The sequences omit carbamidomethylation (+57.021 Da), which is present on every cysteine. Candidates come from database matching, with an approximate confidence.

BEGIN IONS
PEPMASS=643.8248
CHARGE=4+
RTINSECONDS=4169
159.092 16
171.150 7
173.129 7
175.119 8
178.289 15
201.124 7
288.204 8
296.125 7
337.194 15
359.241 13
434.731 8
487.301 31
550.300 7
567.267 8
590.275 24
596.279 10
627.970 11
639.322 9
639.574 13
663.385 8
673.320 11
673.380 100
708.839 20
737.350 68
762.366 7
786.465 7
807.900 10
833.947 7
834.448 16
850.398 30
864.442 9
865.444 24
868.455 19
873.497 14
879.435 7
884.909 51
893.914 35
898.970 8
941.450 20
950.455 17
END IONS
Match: DAGWHITVHAGEAAGPESIWQAIR - fairly high, 90%
Formula: C115H170N34O34 | Calculated mass: 2571.2619 Da | Mass error: +3.2 ppm | Cleavages seen: 10 of 23 | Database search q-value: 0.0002 | From protein: Adenosine deaminase (add, Q8X661) | Protein positions: 189-212 | Order not fixed by the main ion series: D1-A13, P16-E17
Marked peaks: 159.092 = immonium W, 173.129 = int(TV-CO), 175.119 = y1, 201.124 = int(TV), 288.204 = y2, 337.194 = y5²⁺, 359.241 = y3, 487.301 = y4, 550.300 = y9²⁺, 567.267 = b17³⁺, 596.279 = b18³⁺, 639.322 = precursor-H2O⁴⁺, 639.574 = precursor-NH3⁴⁺, 673.320 = b13²⁺, 673.380 = y5, 708.839 = b14²⁺, 737.350 = b15²⁺, 762.366 = b22³⁺, 786.465 = y6, 850.398 = b17²⁺, 873.497 = y7, 884.909 = b18-H2O²⁺, 893.914 = b18²⁺, 941.450 = b19-H2O²⁺, 950.455 = b19²⁺

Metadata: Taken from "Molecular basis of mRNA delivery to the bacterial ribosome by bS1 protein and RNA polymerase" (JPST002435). The sample was prepared from Escherichia coli. Recorded for this sample: fraction: peptide SEC fraction 8. Digested with trypsin. The spectra come from Orbitrap Fusion Lumos, and fragmentation was by HCD.